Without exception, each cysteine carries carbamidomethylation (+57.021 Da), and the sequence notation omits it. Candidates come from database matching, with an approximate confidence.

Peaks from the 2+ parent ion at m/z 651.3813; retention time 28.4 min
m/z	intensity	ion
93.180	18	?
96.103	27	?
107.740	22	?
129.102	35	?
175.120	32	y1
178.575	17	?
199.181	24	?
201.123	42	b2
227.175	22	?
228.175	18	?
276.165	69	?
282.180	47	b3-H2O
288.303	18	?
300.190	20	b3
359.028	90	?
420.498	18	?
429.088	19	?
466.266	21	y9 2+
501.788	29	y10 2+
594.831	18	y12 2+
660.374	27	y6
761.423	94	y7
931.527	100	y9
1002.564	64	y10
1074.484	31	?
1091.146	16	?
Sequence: ISVAGITSGNVKR
Confidence in the match: 0.99
Alternatives: none
Modifications: none; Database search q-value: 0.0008; Taxon: Aspergillus brasiliensis; Precursor neutral mass: 1300.748 Da; Stretches of unproven order: G5-I6, S8-K12

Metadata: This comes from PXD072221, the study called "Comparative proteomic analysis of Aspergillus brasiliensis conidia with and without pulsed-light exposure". The sample comes from Aspergillus brasiliensis CBS 101740. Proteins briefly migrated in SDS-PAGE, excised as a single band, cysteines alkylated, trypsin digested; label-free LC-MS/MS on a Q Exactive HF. Experimental condition: strain: CBS 101740; material: conidia; treatment: untreated control; dose: 0 J/cm2. Peptides were produced with trypsin as the protease. Which instrument? Q Exactive HF.